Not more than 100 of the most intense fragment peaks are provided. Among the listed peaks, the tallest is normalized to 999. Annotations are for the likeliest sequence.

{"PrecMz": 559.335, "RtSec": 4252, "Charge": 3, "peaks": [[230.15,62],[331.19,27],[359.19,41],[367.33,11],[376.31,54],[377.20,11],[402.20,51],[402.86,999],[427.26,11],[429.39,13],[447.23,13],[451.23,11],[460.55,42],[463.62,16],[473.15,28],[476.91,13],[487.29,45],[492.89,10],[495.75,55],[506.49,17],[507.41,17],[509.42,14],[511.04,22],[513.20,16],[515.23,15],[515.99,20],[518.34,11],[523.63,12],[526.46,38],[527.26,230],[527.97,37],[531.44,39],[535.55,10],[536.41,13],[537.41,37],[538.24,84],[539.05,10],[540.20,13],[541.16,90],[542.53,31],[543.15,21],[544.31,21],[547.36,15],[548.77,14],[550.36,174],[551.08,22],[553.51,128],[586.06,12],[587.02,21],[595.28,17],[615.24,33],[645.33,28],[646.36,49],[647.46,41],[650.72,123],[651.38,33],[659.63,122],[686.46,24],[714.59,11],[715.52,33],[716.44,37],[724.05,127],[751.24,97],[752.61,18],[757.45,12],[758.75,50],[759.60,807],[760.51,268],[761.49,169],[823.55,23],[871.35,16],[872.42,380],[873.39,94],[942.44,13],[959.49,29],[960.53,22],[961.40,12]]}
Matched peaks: {"376.31": "y1 +K[TMT6plex]", "402.86": "y3 2+ +AK[TMT6plex]", "460.55": "y4 2+ +D", "495.75": "y5 2+ +A", "531.44": "y6 2+ +A", "659.63": "y8 2+ +QQ", "359.19": "b1 +[TMT6plex]-E", "487.29": "b2 +Q", "615.24": "b3 +Q", "686.46": "b4 +A", "872.42": "b6 +AD", "715.52": "y2-H2O", "650.72": "b8 2+ or y8-H2O 2+", "553.51": "prec-H2O 3+", "377.20": "y1 13C", "873.39": "b6 13C"}
Peptide: [TMT6plex]-EQQAADAK[TMT6plex]K[TMT6plex]
Confidence: 99%
Formula: C64[13C]12H129N16[15N]3O22 | Bonds covered: 7 of 8 | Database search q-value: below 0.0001 | Measured neutral mass: 1674.983 Da | Stretches of unproven order: A7-K8

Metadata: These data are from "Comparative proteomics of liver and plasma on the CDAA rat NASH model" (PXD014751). Taxon: Rattus norvegicus. The proteins were cleaved with trypsin. The peptide ions were fragmented by CID; the mass spectrometer was Orbitrap Fusion Lumos. Fragment masses are of low resolution, good to about 0.5 m/z.